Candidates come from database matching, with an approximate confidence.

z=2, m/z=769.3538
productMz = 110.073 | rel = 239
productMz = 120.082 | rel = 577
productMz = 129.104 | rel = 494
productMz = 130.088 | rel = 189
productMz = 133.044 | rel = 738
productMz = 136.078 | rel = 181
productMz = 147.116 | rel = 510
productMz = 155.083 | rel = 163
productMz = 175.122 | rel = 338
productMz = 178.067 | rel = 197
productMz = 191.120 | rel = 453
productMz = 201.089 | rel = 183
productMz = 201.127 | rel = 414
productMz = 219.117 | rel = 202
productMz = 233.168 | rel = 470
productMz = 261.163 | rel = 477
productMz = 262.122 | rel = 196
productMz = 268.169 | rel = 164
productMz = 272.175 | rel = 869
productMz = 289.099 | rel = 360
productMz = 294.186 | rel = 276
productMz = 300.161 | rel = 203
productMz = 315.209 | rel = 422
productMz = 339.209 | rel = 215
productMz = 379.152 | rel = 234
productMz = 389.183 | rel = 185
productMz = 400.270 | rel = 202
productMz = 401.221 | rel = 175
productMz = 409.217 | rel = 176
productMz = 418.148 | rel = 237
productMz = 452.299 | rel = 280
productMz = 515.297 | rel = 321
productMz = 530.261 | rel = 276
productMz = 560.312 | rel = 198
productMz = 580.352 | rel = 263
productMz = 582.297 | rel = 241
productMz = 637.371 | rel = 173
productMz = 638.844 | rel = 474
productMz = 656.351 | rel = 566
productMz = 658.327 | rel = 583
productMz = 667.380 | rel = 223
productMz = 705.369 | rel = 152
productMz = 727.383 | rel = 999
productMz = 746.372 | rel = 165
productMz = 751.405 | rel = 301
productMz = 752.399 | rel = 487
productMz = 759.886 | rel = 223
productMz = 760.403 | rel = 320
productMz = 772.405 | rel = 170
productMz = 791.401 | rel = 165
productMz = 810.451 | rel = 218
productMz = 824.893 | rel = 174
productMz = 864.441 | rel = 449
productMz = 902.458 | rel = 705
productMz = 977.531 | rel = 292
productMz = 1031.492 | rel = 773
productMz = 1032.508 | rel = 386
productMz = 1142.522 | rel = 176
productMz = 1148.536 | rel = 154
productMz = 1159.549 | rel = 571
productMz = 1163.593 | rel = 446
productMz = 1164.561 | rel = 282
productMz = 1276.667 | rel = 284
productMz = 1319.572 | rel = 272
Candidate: AFC[+57.0215]QEMLQEEPR [confident, 99%]
PTMs: carbamidomethylation on C3
Molecular formula: C64H100N18O22S2
Precursor error: +14.9 ppm
Matched intensity: 33%
Species: Homo sapiens
Neutral mass: 1536.693 Da
Stretches of unproven order: A1-F2, M6-L7
Annotation: 120.082 immonium F; 133.044 immonium C(cam); 175.122 y1; 191.120 a2; 219.117 b2; 272.175 y2; 379.152 b3; 401.221 y3; 418.148 internal C[+57.0215]QE; 530.261 y4; 658.327 y5; 902.458 y7; 1031.492 y8; 1142.522 y9-NH3; 1159.549 y9; 1319.572 y10

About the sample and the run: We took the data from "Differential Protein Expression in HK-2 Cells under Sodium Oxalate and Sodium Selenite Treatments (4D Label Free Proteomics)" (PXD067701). Sample species: Homo sapiens. Sample details: strain: HK-2; material: cells; treatment: sodium oxalate. The proteins had been digested by trypsin. MS instrument: Q Exactive | fragmentation: HCD.